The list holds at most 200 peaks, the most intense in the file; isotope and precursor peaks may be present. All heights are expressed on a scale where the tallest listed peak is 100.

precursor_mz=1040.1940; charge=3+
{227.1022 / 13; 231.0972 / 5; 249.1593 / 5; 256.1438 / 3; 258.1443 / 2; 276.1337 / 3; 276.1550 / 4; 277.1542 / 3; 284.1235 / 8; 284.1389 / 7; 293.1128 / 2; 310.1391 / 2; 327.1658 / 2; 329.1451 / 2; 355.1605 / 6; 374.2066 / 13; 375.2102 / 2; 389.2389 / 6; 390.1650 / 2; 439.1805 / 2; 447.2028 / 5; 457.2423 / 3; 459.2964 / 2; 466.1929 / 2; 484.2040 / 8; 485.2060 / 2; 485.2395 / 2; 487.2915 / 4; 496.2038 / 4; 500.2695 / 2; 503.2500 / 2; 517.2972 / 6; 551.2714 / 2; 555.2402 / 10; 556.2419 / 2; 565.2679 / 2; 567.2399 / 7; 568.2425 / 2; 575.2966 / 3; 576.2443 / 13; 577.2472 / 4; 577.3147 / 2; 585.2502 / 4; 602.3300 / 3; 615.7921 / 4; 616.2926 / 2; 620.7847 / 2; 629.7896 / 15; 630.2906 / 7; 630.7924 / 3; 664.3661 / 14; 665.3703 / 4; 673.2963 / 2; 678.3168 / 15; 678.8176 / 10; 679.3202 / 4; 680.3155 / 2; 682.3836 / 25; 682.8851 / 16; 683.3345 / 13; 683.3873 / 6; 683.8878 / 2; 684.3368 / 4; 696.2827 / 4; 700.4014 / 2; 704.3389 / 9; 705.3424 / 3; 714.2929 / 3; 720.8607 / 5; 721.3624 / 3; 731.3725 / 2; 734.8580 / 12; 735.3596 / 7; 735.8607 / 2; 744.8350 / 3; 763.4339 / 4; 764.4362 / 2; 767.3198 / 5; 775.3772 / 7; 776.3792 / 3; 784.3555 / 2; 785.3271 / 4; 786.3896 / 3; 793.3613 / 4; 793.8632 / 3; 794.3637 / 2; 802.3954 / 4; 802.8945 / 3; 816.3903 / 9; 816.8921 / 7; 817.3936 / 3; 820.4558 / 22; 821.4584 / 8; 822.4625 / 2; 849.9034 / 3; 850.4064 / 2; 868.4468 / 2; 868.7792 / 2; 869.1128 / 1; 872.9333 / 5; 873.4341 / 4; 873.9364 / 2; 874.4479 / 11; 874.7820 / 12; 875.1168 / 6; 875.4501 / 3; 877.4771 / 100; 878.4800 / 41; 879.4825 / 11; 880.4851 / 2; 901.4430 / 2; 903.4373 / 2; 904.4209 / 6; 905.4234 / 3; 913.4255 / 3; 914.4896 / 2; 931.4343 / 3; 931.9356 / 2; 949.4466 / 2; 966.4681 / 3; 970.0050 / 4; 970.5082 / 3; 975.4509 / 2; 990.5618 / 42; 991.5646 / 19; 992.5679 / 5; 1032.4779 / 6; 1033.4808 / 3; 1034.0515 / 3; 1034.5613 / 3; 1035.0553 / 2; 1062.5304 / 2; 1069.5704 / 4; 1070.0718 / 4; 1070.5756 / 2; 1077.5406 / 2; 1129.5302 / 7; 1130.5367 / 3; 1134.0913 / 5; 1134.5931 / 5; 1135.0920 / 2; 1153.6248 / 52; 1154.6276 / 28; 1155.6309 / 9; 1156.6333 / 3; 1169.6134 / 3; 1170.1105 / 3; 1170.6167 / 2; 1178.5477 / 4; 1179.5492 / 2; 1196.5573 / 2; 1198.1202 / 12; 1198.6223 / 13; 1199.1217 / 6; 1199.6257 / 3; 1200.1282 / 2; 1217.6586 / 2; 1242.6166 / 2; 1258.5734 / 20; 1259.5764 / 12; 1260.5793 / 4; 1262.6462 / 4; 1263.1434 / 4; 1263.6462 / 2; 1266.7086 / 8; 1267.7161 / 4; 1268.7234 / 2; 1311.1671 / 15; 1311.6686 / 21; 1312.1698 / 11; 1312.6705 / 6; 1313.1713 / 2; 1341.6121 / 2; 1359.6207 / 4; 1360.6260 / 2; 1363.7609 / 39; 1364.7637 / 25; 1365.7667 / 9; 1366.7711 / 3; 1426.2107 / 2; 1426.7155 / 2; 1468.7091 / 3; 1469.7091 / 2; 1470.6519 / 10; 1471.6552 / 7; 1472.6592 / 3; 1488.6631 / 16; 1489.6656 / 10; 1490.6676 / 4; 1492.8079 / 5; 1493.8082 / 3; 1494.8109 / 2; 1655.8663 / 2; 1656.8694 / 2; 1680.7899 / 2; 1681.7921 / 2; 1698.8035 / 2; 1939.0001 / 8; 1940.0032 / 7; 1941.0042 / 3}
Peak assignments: 227.1022 internal PE, 231.0972 internal ET, 249.1593 internal IY-CO, 256.1438 internal PW-CO, 258.1443 y2-H2O, 276.1337 internal FQ, 276.1550 y2, 277.1542 internal IY, 284.1235 internal PEG, 284.1389 internal PW, 293.1128 internal YE, 329.1451 internal GAEA, 355.1605 internal PEGA, 374.2066 internal PIY, 375.2102 internal PIY isotope, 389.2389 y3, 390.1650 internal YEP, 447.2028 internal PWY, 484.2040 internal PEGAE, 485.2060 internal PEGAE isotope, 487.2915 internal PIYL, 500.2695 y4-NH3, 503.2500 internal YEPI, 517.2972 y4, 555.2402 internal PEGAEA, 556.2419 internal PEGAEA isotope, 575.2966 internal KPWY, 576.2443 internal PWYE, 577.2472 internal PWYE isotope, 577.3147 y10(2+), 664.3661 y5, 665.3703 y5 isotope, 673.2963 internal PWYEP, 682.3836 y12(2+), 682.8851 y12(2+) isotope, 683.3873 y12(2+) 2nd isotope, 683.8878 y12(2+) 3rd isotope, 763.4339 y6, 764.4362 y6 isotope, 820.4558 y7, 821.4584 y7 isotope, 822.4625 y7 2nd isotope, 877.4771 y8, 878.4800 y8 isotope, 879.4825 y8 2nd isotope, 880.4851 y8 3rd isotope, 970.0050 y16(2+), 970.5082 y16(2+) isotope, 990.5618 y9, 991.5646 y9 isotope, 992.5679 y9 2nd isotope, 1034.0515 y17(2+), 1034.5613 y17(2+) isotope, 1035.0553 y17(2+) 2nd isotope, 1069.5704 y18(2+), 1070.0718 y18(2+) isotope, 1070.5756 y18(2+) 2nd isotope, 1134.0913 y19(2+), 1134.5931 y19(2+) isotope, 1135.0920 y19(2+) 2nd isotope, 1153.6248 y10, 1154.6276 y10 isotope, 1155.6309 y10 2nd isotope, 1156.6333 y10 3rd isotope, 1169.6134 y20(2+), 1170.1105 y20(2+) isotope, 1170.6167 y20(2+) 2nd isotope, 1198.1202 y21(2+), 1198.6223 y21(2+) isotope, 1199.1217 y21(2+) 2nd isotope, 1199.6257 y21(2+) 3rd isotope, 1262.6462 y22(2+), 1263.1434 y22(2+) isotope, 1263.6462 y22(2+) 2nd isotope, 1266.7086 y11, 1267.7161 y11 isotope, 1268.7234 y11 2nd isotope, 1311.1671 y23(2+), 1311.6686 y23(2+) isotope, 1312.1698 y23(2+) 2nd isotope, 1312.6705 y23(2+) 3rd isotope, 1363.7609 y12, 1364.7637 y12 isotope, 1365.7667 y12 2nd isotope, 1366.7711 y12 3rd isotope, 1426.2107 y25(2+), 1426.7155 y25(2+) isotope, 1492.8079 y13, 1493.8082 y13 isotope, 1494.8109 y13 2nd isotope, 1655.8663 y14, 1656.8694 y14 isotope, 1939.0001 y16, 1940.0032 y16 isotope, 1941.0042 y16 2nd isotope
Proposed peptide: [Gln->pyro-Glu]-QRETPEGAEAKPWYEPIYLGGVFQLEK
Confidence in the match: 0.99
Close rivals: none close
Error: +4.9 ppm
Bond coverage: 22 of 26
Protein match: Tumor necrosis factor (TNF, P01375)
Protein positions: 178-204
Neutral mass: 3117.560 Da
Residues whose order the peaks leave open: Q1-R2, E3-T4, P12-W13, E26-K27

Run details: Biological source: Homo sapiens. Conditions of this sample: strain: A549; material: cells; treatment: TNF-alpha; extract: FLAG-TNF receptor complex pull-down, in-gel digestion; method: SILAC labelling; fraction: 8. Fragmentation type: HCD.